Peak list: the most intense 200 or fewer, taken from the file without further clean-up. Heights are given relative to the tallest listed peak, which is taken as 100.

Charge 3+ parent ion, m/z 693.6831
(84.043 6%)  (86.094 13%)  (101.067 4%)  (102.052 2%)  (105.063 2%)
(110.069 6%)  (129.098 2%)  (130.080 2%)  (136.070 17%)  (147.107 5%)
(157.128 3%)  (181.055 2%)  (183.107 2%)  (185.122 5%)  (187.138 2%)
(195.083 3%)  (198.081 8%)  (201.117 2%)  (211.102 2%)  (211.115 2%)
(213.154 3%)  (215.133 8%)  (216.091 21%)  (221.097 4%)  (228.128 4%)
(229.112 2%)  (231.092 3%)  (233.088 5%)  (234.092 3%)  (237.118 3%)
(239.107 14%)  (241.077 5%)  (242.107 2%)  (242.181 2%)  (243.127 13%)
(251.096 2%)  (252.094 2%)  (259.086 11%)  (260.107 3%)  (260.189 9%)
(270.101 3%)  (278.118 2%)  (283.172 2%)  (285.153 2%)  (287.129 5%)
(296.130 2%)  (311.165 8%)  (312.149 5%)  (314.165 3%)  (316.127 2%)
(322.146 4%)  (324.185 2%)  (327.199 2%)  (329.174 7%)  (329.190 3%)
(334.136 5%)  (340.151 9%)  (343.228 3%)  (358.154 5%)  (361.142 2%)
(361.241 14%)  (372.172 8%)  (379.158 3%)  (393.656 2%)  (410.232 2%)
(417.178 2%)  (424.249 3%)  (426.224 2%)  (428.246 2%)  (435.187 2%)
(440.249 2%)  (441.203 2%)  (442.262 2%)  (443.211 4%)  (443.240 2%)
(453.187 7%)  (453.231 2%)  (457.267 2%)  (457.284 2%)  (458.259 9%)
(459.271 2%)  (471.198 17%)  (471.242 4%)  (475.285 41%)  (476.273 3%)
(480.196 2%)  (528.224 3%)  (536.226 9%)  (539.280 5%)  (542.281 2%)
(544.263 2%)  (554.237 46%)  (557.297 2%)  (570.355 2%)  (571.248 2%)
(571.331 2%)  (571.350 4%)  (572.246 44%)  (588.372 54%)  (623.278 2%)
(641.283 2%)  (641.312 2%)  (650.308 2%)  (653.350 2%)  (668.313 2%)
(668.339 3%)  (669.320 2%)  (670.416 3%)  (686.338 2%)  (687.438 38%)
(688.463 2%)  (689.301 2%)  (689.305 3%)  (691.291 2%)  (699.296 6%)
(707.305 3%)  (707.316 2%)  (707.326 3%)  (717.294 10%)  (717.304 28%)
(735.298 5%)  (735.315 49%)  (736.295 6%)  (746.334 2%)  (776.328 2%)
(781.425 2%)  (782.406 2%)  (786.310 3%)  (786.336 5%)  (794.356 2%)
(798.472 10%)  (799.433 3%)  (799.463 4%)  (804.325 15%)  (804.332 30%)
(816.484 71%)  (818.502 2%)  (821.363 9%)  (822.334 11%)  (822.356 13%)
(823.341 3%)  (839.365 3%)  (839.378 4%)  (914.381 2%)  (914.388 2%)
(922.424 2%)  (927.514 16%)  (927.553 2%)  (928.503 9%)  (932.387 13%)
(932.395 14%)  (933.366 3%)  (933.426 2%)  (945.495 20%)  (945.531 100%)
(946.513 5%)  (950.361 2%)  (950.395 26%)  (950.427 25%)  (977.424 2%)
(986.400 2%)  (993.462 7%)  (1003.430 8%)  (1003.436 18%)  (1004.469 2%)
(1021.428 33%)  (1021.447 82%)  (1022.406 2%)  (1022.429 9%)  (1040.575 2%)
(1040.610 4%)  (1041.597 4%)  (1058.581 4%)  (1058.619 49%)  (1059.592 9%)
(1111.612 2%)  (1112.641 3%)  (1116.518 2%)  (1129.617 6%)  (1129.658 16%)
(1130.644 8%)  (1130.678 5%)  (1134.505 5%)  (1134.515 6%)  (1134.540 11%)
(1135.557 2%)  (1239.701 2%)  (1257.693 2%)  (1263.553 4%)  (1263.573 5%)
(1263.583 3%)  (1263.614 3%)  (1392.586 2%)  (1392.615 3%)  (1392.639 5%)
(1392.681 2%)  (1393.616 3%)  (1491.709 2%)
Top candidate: HTTMTYSQALEEVLNTLK [near certain, 99%]
Modified residues: none; Elemental formula: C90H147N23O31S; Calculated mass: 2078.0354 Da; Mass error: -3.8 ppm; Share of listed intensity explained: 58%; Backbone bonds with an ion: 12 of 17
Ions assigned: 945.531 is y(8) | 1021.447 is b(9) | 816.484 is y(7) | 588.372 is y(5) | 1058.619 is y(9) | 735.315 is b(6) | 554.237 is b(5)-H2O | 572.246 is b(5) | 475.285 is y(4) | 687.438 is y(6) | 804.332 is b(7)-H2O | 717.304 is b(6)-H2O | 950.395 is b(8) | 471.198 is b(4) | 1129.658 is y(10) | 927.514 is y(8)-H2O | 361.241 is y(3) | 932.395 is b(8)-H2O | 822.356 is b(7) | 86.094 is L/I immonium | 798.472 is y(7)-H2O | 458.259 is y(4)-NH3 | 928.503 is y(8)-NH3 | 1003.430 is b(9)-H2O | 453.187 is b(4)-H2O | 84.043 is E-H2O immonium | 110.069 is H immonium | 1134.515 is b(10) | 1263.573 is b(11) | 471.242 is LEEV internal | 443.211 is a(4) | 799.463 is y(7)-NH3 | 322.146 is b(3)-H2O | 1040.610 is y(9)-H2O | 1041.597 is y(9)-NH3 | 571.350 is y(5)-NH3 | 1392.615 is b(12) | 670.416 is y(6)-NH3 | 343.228 is y(3)-H2O | 1393.616 is b(12) M+1 | 933.366 is b(8)-NH3 | 1112.641 is y(10)-NH3 | 457.284 is y(4)-H2O | 623.278 is b(11)-H2O++ | 1491.709 is b(13) | 570.355 is y(5)-H2O | 1257.693 is y(11) | 1116.518 is b(10)-H2O | 794.356 is a(7) | 746.334 is b(13)++ | 1239.701 is y(11)-H2O | 707.316 is a(6)

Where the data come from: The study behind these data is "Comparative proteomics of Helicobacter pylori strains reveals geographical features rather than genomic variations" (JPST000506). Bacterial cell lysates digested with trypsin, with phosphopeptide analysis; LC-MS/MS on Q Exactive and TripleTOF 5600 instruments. Experimental condition: organism: Helicobacter pylori. Digestion protease: trypsin.